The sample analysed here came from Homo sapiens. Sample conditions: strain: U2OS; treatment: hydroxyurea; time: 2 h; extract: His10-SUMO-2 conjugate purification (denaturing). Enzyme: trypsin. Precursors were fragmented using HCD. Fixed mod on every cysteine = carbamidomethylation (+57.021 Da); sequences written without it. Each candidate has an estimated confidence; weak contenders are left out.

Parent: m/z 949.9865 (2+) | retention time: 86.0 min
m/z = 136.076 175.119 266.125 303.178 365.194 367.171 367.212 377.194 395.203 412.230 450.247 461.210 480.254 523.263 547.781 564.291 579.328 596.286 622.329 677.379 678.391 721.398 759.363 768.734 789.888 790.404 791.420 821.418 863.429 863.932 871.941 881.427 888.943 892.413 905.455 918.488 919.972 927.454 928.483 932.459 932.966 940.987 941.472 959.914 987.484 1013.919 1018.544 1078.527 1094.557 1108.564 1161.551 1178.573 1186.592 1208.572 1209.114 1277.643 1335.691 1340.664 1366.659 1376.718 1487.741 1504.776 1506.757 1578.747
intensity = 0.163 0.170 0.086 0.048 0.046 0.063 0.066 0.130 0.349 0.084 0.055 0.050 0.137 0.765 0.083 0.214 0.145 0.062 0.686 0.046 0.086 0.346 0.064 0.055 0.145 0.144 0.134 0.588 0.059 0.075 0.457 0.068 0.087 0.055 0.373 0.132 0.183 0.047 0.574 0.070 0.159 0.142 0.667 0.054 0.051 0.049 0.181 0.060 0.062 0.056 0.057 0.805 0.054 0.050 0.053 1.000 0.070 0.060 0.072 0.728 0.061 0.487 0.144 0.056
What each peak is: 175.119: y1 +R | 303.178: y2 +Q | 450.247: y3 +F | 564.291: y4 +N | 677.379: y5 +I | 791.420: y6 +N | 905.455: y7 +N | 1018.544: y8 +I | 1178.573: y9 +C | 1277.643: y10 +V | 1376.718: y11 +V | 1504.776: y12 +Q | 821.418: y13++ +H | 871.941: y14++ +T | 395.203: b3 +[Carbamyl]-LTH | 523.263: b4 +Q | 622.329: b5 +V | 721.398: b6 +V | 881.427: b7 +C | 1108.564: b9 +IN | 1335.691: b11 +NI | 1161.551: y9-NH3 | 1487.741: y12-NH3 | 377.194: b3-H2O | 863.429: b7-H2O | 789.888: b13-H2O++ | 367.212: a3 | 940.987: parent-H2O++ | 941.472: parent-NH3++ | 266.125: HQ internal | 365.194: HQV internal | 367.171: THQ internal
First choice: [Carbamyl]-LTHQVVCINNINFQR
Confidence: near certain
Mods: carbamylation on the N-terminus
Elemental formula: C81H131N27O24S
Calculated mass: 1897.9581 Da
Protein match: Transcription initiation factor TFIID subunit 2 (TAF2, Q6P1X5)
Residues: 28-42
Protein's organism: Homo sapiens
Measured neutral mass: 1897.958 Da